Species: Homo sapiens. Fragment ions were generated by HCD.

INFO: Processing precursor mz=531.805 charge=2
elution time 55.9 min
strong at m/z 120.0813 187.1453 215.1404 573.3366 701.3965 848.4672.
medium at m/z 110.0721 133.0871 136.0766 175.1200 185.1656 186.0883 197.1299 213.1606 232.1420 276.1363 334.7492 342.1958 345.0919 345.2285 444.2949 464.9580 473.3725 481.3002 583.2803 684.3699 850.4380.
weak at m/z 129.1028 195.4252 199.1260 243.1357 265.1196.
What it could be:
- TLFQEVLGR	99%
Formula: C48H79N13O14; Explained intensity: 83%; Bonds covered: 7 of 8; Source protein: Exocyst complex component 2 (EXOC2, Q96KP1); Position in protein: 255-263
Explained peaks:
| m/z | ion |
|---|---|
| 175.1200 | y1 |
| 232.1420 | y2 |
| 345.2285 | y3 |
| 444.2949 | y4 |
| 573.3366 | y5 |
| 701.3965 | y6 |
| 848.4672 | y7 |
| 215.1404 | b2 |
| 684.3699 | y6-NH3 |
| 342.1958 | y6-H2O^2+ |
| 197.1299 | b2-H2O |
| 187.1453 | a2 |
| 185.1656 | int. VL-CO |
| 213.1606 | int. VL |
| 276.1363 | int. FQ |
| 120.0813 | Imm-F |